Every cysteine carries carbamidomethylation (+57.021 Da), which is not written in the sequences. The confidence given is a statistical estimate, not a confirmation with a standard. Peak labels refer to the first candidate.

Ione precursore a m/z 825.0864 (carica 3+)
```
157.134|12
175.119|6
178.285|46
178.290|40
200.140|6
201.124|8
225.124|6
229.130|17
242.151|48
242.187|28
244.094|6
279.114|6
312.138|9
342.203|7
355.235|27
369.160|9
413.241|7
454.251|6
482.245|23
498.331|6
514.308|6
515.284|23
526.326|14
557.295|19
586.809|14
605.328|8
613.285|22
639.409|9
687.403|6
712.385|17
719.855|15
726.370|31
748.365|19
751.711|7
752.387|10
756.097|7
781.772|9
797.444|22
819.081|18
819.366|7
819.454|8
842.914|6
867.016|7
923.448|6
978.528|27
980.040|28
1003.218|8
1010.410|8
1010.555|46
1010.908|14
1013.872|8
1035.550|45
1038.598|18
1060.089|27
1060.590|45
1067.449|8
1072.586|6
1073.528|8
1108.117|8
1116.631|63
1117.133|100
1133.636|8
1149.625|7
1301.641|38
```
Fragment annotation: y1 175.119 | y10++ 586.809 | y5 605.328 | b12++ 719.855 | b13++ 748.365 | precursor-H2O+++ 819.081 | y8 978.528 | y9 1035.550 | b9 1073.528 | b11 1301.641
Call: RIETLFTN(-17.03)DLDHGPYISETLR, 35%

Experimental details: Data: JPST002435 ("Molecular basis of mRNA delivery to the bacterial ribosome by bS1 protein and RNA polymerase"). The sample originates from Escherichia coli. Sample details: fraction: peptide SEC fraction 7. Protease for the digest: trypsin. Setup: Orbitrap Fusion Lumos, HCD.